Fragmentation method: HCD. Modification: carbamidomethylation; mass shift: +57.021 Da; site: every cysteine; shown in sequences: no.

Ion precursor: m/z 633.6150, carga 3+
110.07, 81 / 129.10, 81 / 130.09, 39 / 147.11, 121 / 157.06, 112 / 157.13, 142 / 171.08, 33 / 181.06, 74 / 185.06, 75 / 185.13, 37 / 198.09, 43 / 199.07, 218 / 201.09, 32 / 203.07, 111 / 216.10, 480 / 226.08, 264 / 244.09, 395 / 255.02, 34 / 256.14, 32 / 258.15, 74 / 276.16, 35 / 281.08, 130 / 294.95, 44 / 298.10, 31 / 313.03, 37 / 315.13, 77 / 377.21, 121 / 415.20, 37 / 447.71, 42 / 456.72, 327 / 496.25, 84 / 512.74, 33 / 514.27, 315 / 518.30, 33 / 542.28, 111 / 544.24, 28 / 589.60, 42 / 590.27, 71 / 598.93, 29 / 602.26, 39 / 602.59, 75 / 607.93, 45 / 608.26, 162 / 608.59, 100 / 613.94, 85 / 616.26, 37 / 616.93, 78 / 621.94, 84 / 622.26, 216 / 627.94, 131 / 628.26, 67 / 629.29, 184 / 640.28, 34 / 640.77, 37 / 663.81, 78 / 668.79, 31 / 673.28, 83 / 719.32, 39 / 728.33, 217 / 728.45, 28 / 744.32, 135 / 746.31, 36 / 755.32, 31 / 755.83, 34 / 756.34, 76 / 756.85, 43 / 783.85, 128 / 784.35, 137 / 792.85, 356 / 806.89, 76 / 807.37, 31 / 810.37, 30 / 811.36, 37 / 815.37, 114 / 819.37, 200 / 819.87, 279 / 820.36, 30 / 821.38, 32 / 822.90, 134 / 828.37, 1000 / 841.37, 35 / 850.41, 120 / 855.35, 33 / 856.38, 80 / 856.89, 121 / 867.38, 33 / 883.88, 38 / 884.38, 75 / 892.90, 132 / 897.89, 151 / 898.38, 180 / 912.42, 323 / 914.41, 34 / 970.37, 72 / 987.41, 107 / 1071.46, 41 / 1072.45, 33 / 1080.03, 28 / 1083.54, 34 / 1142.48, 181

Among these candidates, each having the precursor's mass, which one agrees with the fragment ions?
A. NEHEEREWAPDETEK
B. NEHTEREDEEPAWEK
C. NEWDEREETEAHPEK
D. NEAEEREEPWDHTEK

Candidate D. Matched fragment ions of the b and y series: 6 for A, 5 for B, 5 for C and 16 for D.

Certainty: almost certain
Assignments: 828.37 [y13 2+], 216.10 [a2], 244.09 [b2], 792.85 [y12 2+], 456.72 [y7 2+], 912.42 [y7], 514.27 [y4], 819.87 [y13-NH3 2+], 226.08 [b2-H2O], 728.33 [y11 2+], 819.37 [y13-H2O 2+], 629.29 [y5], 784.35 [y12-H2O 2+ isotope], 892.90 [y14 2+], 627.94 [precursor-NH3 3+], 783.85 [y12-H2O 2+], 147.11 [y1], 377.21 [y3], 815.37 [y6], 987.41 [b8], 496.25 [y4-H2O], 110.07 [Imm-H], 129.10 [y1-H2O], 663.81 [y10 2+], 315.13 [b3], 884.38 [y14-NH3 2+], 258.15 [y2-H2O], 447.71 [y7-H2O 2+], 130.09 [y1-NH3], 719.32 [y11-H2O 2+], 883.88 [y14-H2O 2+], 415.20 [internal-EER], 276.16 [y2], 201.09 [internal-EA], 298.10 [b3-NH3], 544.24 [internal-EERE]